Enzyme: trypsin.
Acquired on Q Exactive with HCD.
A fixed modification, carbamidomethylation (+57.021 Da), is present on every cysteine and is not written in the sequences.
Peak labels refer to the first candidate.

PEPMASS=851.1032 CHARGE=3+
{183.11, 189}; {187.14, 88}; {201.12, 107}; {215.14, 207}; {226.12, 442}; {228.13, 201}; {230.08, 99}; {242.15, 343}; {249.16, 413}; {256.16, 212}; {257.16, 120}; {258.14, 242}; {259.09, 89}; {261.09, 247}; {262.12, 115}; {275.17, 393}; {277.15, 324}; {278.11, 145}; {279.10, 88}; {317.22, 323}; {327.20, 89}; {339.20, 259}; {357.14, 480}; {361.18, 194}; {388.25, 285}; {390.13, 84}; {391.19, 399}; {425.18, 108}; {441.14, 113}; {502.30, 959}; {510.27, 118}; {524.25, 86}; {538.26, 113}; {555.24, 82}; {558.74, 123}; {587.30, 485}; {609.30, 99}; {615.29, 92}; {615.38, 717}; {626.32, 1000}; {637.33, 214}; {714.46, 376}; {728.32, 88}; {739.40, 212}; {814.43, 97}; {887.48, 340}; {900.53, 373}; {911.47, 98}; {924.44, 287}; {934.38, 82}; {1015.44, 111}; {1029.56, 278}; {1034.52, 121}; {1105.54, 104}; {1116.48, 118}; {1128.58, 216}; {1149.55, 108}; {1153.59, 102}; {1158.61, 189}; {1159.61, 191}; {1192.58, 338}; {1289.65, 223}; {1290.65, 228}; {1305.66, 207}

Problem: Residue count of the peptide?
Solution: Number of residues: 21.

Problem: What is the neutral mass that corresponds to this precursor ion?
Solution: It comes to 2550.288 Da, via (m/z − 1.00728) × 3.

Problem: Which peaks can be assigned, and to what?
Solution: y2 275.17, y3 388.25, y4 502.30, y5 615.38, y6 714.46, y7 900.53, y8 1029.56, y9 1158.61, y10 1289.65, y13++ 814.43, b2 277.15, b3 391.19, b4 538.26, b5 637.33, b8 924.44, b10 1149.55, y2-H2O 257.16, y2-NH3 258.14, a2 249.16, a4 510.27, internal PQ 226.12, internal LN 228.13, internal QI 242.15, internal EE 259.09, internal ME 261.09, internal NF 262.12, internal YN 278.11, internal VLN 327.20, internal PQI 339.20, internal NFV 361.18, internal MEE 390.13, internal YNF 425.18, internal YNFV 524.25, y9 13C 1159.61, y10 13C 1290.65

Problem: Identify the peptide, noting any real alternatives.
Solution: IYNFVADTPQIMEEWVLNIQK (very high)
Probably co-isolated: YDNDEPSLVTILSAM[+15.9949]GEEAAIAVK, 3+, precursor 851.42. Ions: b2 279.10, y3 317.22, y9 887.48, b8 934.38, y12 1192.58, y13 1305.66